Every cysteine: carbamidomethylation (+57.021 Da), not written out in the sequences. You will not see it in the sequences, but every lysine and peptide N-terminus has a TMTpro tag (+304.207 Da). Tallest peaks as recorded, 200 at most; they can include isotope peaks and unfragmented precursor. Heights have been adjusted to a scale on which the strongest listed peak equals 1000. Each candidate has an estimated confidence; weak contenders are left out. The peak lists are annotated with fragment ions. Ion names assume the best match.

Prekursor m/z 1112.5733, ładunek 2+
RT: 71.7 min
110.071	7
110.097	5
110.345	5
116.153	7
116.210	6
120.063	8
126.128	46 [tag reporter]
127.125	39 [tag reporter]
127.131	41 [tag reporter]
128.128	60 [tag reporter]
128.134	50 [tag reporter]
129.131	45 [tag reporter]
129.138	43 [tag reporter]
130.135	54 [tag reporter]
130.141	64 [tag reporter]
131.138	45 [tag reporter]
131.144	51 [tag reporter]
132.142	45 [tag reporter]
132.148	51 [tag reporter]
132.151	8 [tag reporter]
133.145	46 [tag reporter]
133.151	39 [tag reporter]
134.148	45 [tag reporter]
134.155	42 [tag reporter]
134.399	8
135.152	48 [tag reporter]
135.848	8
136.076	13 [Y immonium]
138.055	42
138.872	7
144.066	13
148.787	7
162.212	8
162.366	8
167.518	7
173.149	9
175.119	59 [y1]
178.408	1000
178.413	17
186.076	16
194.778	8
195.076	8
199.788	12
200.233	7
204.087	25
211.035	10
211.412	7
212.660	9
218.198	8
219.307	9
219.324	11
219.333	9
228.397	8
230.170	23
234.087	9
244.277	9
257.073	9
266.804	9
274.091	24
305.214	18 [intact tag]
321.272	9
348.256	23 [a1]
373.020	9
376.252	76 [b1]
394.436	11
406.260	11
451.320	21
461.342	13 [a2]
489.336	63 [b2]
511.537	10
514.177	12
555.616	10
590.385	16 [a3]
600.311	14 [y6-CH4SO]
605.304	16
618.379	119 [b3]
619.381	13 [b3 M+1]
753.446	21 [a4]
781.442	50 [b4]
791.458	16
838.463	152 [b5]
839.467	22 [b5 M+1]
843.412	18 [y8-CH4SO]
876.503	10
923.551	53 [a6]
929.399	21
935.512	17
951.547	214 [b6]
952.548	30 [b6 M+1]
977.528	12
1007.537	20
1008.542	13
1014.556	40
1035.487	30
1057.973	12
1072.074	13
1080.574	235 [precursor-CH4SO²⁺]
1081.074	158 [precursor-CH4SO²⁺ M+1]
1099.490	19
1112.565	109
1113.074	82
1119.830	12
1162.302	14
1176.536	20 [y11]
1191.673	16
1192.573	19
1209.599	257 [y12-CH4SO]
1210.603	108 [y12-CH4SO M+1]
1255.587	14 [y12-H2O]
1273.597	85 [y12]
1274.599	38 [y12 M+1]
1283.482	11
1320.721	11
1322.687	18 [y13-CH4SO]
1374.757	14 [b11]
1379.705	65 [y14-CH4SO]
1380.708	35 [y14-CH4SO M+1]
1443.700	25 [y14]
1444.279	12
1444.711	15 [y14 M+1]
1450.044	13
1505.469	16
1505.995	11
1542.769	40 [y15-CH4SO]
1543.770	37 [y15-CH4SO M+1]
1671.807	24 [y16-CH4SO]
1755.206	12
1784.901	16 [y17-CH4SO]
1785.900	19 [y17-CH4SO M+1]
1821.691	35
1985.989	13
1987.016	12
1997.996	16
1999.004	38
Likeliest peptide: ALEYGLPPTAGWGM[+15.9949]GIDR (high); else ALEYGLPPTAGW[+15.9949]GMGIDR (very low)
These differ only in where the modification sits.
Molecular formula: C94[13C]7H155N23[15N]2O29S; Explained intensity: 58%; Taxon: Homo sapiens; Observed mass: 2223.132 Da; Specificity: one end was not made by the enzyme; Residues the ladder does not order: P8-G11, W12-D17

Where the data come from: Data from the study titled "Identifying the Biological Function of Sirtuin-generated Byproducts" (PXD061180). Sample: Homo sapiens. Experimental condition: strain: HCT116; material: cell lysate; extract: soluble fraction after 48-58 °C heat gradient; multiplexed treatments: water control, O-acetyl-ADP-ribose, ADP-ribose, nicotinamide, NAD, AMP (1 mM each). The protein sample was treated with trypsin for digestion. The peptide ions were fragmented by HCD; the mass spectrometer was Orbitrap Fusion Lumos.